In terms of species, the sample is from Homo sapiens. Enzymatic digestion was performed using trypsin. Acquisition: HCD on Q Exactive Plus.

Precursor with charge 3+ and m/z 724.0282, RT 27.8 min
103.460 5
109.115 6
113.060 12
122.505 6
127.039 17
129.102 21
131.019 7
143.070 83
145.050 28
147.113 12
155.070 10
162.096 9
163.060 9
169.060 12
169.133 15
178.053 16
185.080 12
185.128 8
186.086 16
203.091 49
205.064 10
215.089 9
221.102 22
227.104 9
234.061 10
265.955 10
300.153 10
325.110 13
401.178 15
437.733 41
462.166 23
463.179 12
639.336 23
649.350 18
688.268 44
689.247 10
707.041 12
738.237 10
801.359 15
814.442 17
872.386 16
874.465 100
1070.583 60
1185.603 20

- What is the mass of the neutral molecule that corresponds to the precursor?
  2169.063 Da; that is (m/z − 1.00728) times 3.

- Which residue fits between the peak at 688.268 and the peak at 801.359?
  Here the gap is 113.091, a match for leucine or isoleucine (L/I) with its residue mass of 113.084.

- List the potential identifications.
  M[+15.9949]GGEAPELALDPVPQDASTKK
Est. probability: 99%
Also possible: none in contention

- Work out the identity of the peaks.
  y8 874.465, y10 1070.583, b7 688.268, y8++ 437.733, internal PELALD 639.336, b5 462.166, y1-H2O 129.102, y11 1185.603, y6 649.350, b9 872.386, b8 801.359, y1 147.113, internal ALD 300.153, b2 205.064, internal PE 227.104, internal LA 185.128